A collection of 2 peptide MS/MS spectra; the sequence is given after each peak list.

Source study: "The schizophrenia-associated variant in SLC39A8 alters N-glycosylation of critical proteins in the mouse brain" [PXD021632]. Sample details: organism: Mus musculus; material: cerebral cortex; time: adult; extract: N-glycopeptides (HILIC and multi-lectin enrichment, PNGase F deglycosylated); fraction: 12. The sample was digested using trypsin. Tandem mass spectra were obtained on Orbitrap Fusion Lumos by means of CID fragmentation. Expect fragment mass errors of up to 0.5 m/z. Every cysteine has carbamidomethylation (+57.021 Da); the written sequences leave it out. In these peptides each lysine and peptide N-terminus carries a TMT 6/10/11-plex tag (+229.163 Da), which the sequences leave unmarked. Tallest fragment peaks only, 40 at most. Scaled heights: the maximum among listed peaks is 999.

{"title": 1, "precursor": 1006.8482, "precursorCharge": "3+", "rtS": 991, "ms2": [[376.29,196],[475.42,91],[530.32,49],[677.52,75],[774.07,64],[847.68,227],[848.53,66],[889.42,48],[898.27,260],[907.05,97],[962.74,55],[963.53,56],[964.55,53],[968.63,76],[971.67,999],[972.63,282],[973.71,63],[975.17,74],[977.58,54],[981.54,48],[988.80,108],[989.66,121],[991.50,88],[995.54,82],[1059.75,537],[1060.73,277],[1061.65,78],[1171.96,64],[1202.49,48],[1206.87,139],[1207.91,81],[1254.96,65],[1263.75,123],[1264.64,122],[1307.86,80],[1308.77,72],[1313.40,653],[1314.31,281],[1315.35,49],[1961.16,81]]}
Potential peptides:
* NAFGDGLSQSAEGTFTFPADVTTVK [90%]
Modified residues: only the fixed ones
Molecular formula: C129[13C]8H210N30[15N]2O44
Share of listed intensity explained: 70%
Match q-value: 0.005
Matched peaks:
| m/z | ion |
|---|---|
| 376.29 | y1 |
| 475.42 | y2 |
| 677.52 | y4 |
| 962.74 | y7 |
| 1059.75 | y8 |
| 530.32 | y8++ |
| 1206.87 | y9 |
| 1307.86 | y10 |
| 991.50 | b8 |
| 1171.96 | b21++ |
| 774.07 | b14-H2O++ |
| 847.68 | b15-H2O++ |
| 971.67 | b17-H2O++ |
| 1263.75 | b23-H2O++ |
| 1313.40 | b24-H2O++ |
| 963.53 | a8 |
| 898.27 | b16-H2O++ or y15-H2O++ |
| 907.05 | y15++ or b16++ |
| 1060.73 | y8 iso1 |
| 1207.91 | y9 iso1 |
| 1308.77 | y10 iso1 |

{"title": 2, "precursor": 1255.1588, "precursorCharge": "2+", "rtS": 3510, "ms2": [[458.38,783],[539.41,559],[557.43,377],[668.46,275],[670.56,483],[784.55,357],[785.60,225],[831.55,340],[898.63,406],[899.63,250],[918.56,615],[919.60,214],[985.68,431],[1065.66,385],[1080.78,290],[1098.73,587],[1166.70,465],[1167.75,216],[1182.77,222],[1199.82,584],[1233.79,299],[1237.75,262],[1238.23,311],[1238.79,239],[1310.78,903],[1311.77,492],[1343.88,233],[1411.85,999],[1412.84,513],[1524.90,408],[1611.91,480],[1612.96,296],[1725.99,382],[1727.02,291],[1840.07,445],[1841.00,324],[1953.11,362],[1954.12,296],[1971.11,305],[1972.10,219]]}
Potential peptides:
* IDVLNNSLTGSTFSYEYK [99%]
Modified residues: only the fixed ones
Molecular formula: C108[13C]8H179N23[15N]2O36
Share of listed intensity explained: 91%
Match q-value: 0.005
Matched peaks:
| m/z | ion |
|---|---|
| 539.41 | y2 |
| 668.46 | y3 |
| 831.55 | y4 |
| 918.56 | y5 |
| 1065.66 | y6 |
| 1166.70 | y7 |
| 1310.78 | y9 |
| 1411.85 | y10 |
| 1524.90 | y11 |
| 1611.91 | y12 |
| 1725.99 | y13 |
| 1840.07 | y14 |
| 1953.11 | y15 |
| 458.38 | b2 |
| 557.43 | b3 |
| 670.56 | b4 |
| 784.55 | b5 |
| 898.63 | b6 |
| 985.68 | b7 |
| 1098.73 | b8 |
| 1199.82 | b9 |
| 1343.88 | b11 |
| 1971.11 | b16 |
| 1080.78 | b8-H2O |
| 1182.77 | b9-NH3 |
| 785.60 | b5 iso1 |
| 899.63 | b6 iso1 |
| 919.60 | y5 iso1 |
| 1167.75 | y7 iso1 |
| 1311.77 | y9 iso1 |
| 1412.84 | y10 iso1 |
| 1612.96 | y12 iso1 |
| 1727.02 | y13 iso1 |
| 1841.00 | y14 iso1 |
| 1972.10 | b16 iso1 |